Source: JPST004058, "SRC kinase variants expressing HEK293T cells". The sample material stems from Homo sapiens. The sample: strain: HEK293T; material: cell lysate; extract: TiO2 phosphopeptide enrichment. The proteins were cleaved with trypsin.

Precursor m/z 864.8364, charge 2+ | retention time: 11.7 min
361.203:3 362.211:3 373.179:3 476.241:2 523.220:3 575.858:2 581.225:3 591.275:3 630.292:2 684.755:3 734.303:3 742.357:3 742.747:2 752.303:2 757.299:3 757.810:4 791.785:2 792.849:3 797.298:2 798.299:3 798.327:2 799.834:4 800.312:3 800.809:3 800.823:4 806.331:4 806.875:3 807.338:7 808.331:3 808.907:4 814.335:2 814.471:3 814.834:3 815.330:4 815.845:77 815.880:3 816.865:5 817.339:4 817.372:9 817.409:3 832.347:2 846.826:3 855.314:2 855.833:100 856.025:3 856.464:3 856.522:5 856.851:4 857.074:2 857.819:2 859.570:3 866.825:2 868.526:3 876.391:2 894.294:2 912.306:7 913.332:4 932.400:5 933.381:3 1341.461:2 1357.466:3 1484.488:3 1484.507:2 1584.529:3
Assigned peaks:
361.203 y3
476.241 y4
591.275 y5
817.372 y7
932.400 y8
800.312 y13^2+
373.179 b3
630.292 b5
797.298 b6
912.306 b7
791.785 b13^2+
814.335 b7-H3PO4
894.294 b7-H2O
815.845 precursor-H3PO4^2+
855.833 precursor-H2O^2+
800.809 y13^2+ isotope
What it could be:
1. ESRQES[+79.9663]DPEDDDVK - 98%
Chemical formula: C64H102N19O35P | Theoretical neutral mass: 1727.6523 Da | Bonds covered: 9 of 13 | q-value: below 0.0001 | Source protein: Pinin (PNN, Q9H307) | Location: 95-108 | Taxon: Homo sapiens | Neutral mass: 1727.658 Da